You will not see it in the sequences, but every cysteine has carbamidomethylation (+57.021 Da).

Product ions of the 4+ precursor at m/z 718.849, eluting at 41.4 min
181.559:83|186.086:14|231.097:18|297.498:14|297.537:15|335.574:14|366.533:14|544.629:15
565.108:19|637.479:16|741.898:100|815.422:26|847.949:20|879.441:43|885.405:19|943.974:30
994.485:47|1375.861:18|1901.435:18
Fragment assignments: b2 (186.086) | int TE (231.097) | y15 2+ (741.898) | y16 2+ (815.422) | y18 2+ (879.441) | b9 (885.405) | y19 2+ (943.974) | y20 2+ (994.485)
Sequence: NAASQQDAVTEGAM(+15.99)PAATGKDQPPSTGKK (60%)

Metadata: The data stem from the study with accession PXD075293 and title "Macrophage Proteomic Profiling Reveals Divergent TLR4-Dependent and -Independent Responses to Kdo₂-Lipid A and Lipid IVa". The sample was obtained from Mus musculus. Sample details: strain: immortalized bone-marrow-derived macrophages (iBMDM); material: cells; genotype: AOAH knockout; treatment: Pam3CSK4 priming then transfected Kdo2-lipid A (double stimulation); time: 6 h priming then 24 h transfection. Proteins were proteolysed with trypsin. Instrument and fragmentation method: LTQ Orbitrap Elite, HCD.